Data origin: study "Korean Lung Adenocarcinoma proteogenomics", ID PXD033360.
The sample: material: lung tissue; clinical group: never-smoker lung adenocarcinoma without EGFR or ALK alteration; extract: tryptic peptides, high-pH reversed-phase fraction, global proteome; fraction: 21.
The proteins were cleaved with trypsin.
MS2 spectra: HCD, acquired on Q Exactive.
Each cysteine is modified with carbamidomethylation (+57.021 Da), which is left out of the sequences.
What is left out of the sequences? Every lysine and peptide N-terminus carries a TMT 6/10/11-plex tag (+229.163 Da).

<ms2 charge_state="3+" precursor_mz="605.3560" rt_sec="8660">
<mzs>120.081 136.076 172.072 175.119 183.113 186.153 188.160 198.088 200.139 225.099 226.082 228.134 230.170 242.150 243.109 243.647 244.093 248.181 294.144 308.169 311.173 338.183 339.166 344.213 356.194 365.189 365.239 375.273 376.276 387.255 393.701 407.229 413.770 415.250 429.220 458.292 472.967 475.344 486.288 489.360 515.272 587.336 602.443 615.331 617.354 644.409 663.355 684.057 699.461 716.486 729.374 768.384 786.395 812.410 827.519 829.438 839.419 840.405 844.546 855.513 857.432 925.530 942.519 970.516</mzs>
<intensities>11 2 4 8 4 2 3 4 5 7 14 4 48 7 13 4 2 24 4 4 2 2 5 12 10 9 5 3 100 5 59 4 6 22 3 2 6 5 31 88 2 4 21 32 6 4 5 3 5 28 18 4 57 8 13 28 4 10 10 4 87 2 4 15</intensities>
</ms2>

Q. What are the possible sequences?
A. NAAENGAIQNLIK (prob. 99%)

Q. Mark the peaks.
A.
| m/z | ion |
|---|---|
| 172.072 | NG internal |
| 200.139 | NL-CO internal |
| 226.082 | EN-H2O internal |
| 228.134 | NL internal |
| 230.170 | intact tag |
| 242.150 | IQ internal |
| 243.109 | QN internal |
| 244.093 | EN internal |
| 344.213 | b1+ |
| 356.194 | IQN internal |
| 376.276 | y1+ |
| 387.255 | a2+ |
| 415.250 | b2+ |
| 458.292 | a3+ |
| 486.288 | b3+ |
| 489.360 | y2+ |
| 587.336 | a4+ |
| 602.443 | y3+ |
| 615.331 | b4+ |
| 699.461 | y4-NH3+ |
| 716.486 | y4+ |
| 729.374 | b5+ |
| 768.384 | b6-H2O+ |
| 786.395 | b6+ |
| 827.519 | y5-NH3+ |
| 829.438 | a7+ |
| 839.419 | b7-H2O+ |
| 840.405 | b7-NH3+ |
| 844.546 | y5+ |
| 857.432 | b7+ |
| 942.519 | a8+ |
| 970.516 | b8+ |

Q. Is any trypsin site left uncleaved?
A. None present.

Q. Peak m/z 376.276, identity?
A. The ion at m/z 376.276 is y1+, corresponding to the last residue (K), charge 1+.

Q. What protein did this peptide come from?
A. Mannose-binding protein C (MBL2, P11226), residues 167 to 179.